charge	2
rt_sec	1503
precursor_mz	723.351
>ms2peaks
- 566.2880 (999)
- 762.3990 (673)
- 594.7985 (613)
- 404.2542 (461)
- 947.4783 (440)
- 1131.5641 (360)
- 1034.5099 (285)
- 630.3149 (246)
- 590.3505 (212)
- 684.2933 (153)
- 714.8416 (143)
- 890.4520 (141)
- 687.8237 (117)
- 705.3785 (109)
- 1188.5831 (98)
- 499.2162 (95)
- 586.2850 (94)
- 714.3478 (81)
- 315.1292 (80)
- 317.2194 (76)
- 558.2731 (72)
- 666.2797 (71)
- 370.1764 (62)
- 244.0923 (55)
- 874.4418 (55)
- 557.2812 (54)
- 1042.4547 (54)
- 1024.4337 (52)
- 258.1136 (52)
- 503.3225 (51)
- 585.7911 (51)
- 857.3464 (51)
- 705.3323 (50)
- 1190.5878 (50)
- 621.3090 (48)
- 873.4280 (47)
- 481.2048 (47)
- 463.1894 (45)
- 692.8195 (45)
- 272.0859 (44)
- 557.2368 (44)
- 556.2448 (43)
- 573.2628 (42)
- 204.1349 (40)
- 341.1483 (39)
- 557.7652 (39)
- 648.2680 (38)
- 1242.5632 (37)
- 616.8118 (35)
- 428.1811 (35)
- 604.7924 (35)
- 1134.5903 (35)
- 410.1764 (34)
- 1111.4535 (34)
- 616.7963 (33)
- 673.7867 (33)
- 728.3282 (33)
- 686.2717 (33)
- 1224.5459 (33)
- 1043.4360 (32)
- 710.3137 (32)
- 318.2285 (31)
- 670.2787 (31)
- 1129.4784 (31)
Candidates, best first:
#1 ADAGPSGQGDSVSIGK, almost certain
Theoretical neutral mass: 1444.6794 Da | Matched intensity: 86% | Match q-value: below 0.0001 | Source protein: G protein-regulated inducer of neurite outgrowth 1 (GPRIN1, Q7Z2K8) | Residues: 559-574 | Precursor neutral mass: 1444.687 Da | Order taken from the database: G15-K16
Assignments: y2 at 204.13; y3 at 317.22; y4 at 404.25; y5 at 503.32; y6 at 590.35; y7 at 705.38; y8 at 762.40; y9 at 890.45; y10 at 947.48; y11 at 1034.51; y12 at 1131.56; y12++ at 566.29; y13 at 1188.58; y13++ at 594.80; y14++ at 630.31; y15++ at 687.82; b3 at 258.11; b4 at 315.13; b6 at 499.22; b7 at 556.24; b8 at 684.29; b12 at 1042.45; b13 at 1129.48; b14 at 1242.56; y9-NH3 at 873.43; y12-H2O++ at 557.28; y12-NH3++ at 557.77; y13-H2O++ at 585.79; y13-NH3++ at 586.29; y14-H2O++ at 621.31; b6-H2O at 481.20; b8-H2O at 666.28; b12-H2O at 1024.43; b13-H2O at 1111.45; b14-H2O at 1224.55; precursor-H2O++ at 714.35; precursor-NH3++ at 714.84; internal DAG at 244.09; internal DAGP at 341.15

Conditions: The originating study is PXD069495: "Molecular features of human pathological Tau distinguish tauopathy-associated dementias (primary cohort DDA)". The sample originates from Homo sapiens. Recorded for this sample: material: cerebral cortex; clinical group: chronic traumatic encephalopathy; extract: sarkosyl-insoluble fraction. The enzyme used for digestion was trypsin. MS instrument: timsTOF Pro.